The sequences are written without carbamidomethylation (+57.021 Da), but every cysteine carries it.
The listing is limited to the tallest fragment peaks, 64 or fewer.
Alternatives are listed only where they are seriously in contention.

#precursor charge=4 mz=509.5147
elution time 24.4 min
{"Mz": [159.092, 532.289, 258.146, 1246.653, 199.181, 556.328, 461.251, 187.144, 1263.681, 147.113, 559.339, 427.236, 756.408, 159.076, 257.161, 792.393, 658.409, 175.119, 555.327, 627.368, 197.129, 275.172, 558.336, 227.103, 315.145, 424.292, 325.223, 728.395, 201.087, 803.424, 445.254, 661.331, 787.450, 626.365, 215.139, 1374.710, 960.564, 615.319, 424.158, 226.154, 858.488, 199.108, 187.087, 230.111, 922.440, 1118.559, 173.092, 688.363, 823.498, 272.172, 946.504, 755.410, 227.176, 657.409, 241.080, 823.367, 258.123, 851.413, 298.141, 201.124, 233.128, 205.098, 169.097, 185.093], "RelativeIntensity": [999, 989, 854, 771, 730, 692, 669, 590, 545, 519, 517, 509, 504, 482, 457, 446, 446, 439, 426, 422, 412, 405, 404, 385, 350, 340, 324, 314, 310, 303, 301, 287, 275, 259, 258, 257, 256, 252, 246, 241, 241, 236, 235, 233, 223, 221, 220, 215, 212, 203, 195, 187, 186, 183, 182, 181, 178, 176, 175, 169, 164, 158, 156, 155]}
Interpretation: KPVVSAQLHGGGDQEAWQK
Estimated confidence: near certain, 99%
Modifications: none; Share of listed intensity explained: 34%; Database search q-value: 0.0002
Peak labels:
- 147.113: y1
- 275.172: y2
- 461.251: y3
- 532.289: y4
- 661.331: y5
- 226.154: b2
- 325.223: b3
- 424.292: b4
- 823.498: b8
- 960.564: b9
- 1246.653: b13
- 1374.710: b14
- 257.161: y2-H2O
- 258.146: y2-NH3
- 615.319: b13-NH3²⁺
- 159.092: imm(W)

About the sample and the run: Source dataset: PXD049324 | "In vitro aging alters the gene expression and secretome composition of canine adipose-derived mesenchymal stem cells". The sample originates from Canis lupus familiaris. The proteins had been digested by trypsin. The mass spectrometer was Q Exactive Plus.